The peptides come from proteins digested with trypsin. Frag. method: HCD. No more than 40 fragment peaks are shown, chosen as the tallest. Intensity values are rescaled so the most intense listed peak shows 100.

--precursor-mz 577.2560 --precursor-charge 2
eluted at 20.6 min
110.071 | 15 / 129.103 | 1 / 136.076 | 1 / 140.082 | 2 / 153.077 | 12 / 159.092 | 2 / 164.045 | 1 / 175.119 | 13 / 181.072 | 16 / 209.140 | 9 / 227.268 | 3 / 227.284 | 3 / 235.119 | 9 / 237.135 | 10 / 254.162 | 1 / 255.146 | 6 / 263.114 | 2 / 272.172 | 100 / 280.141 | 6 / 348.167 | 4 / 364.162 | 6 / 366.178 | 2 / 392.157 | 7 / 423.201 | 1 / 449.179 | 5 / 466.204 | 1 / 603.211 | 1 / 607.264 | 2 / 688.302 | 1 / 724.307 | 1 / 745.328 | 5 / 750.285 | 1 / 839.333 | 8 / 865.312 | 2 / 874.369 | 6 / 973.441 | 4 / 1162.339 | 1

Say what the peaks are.
H immonium at 110.07; a1 at 153.08; W immonium at 159.09; y1 at 175.12; b1 at 181.07; y2-H2O at 254.16; y2-NH3 at 255.15; y2 at 272.17; b2 at 280.14; y6-H2O++ at 364.16; b4 at 466.20; y5 at 688.30; y6 at 745.33; y7 at 874.37; y8 at 973.44

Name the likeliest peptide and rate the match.
(carb)-HVEGWDDPR
Confidence in the match: 90%

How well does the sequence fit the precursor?
From the calculated m/z, 577.2547, an error of +2.3 ppm follows.